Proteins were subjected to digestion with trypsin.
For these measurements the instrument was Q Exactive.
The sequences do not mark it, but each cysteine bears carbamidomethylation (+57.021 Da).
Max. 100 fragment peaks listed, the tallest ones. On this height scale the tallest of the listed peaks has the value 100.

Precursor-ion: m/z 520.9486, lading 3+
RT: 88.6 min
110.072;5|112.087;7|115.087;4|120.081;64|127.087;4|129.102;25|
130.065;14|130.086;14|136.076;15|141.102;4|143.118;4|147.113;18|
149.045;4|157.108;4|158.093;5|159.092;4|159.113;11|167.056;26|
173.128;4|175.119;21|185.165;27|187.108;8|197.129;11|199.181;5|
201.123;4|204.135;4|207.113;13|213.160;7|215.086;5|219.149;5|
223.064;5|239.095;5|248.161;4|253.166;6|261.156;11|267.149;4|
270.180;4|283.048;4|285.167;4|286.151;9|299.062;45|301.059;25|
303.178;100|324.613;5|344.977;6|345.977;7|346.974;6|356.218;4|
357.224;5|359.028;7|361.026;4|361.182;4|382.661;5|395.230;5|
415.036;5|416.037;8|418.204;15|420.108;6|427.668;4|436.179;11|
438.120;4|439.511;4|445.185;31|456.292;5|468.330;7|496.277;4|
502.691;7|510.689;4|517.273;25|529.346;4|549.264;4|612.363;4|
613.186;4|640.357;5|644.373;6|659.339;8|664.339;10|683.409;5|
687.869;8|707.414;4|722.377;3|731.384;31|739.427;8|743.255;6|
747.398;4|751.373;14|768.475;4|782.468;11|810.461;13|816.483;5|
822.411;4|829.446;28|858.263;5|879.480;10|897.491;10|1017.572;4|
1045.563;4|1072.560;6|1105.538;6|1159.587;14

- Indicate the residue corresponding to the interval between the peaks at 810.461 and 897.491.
  The gap is 87.030, which matches serine (S), residue mass 87.032.

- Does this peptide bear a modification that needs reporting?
  No reportable modification.

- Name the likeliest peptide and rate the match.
  VSIRPWASFVDQR
Confidence: 0.99
Close rivals: none

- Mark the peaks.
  {"y1": 175.119, "y2": 303.178, "y3": 418.204, "y4": 517.273, "y5": 664.339, "y6": 751.373, "y7": 822.411, "y9": 1105.538, "y11(2+)": 687.869, "y12(2+)": 731.384, "b2": 187.108, "b4": 456.292, "b6": 739.427, "b7": 810.461, "b8": 897.491, "y1-H2O": 157.108, "y1-NH3": 158.093, "y2-H2O": 285.167, "y2-NH3": 286.151, "y12-H2O(2+)": 722.377, "b8-H2O": 879.480, "a2": 159.113, "a7": 782.468, "internal SIR": 357.224, "immonium R-NH3": 112.087, "immonium F": 120.081, "immonium W": 159.092}

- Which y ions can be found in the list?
  y1, y2, y3, y4, y5, y6, y7, y9, y11 and y12.

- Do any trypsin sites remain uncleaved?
  None were missed.

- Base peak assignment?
  At m/z 303.178: y2, corresponding to the last 2 residues (QR), charge 1+.

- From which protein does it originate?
  PRA1 family protein (rabac1, A0A8C4DGV9), residues 62 to 74.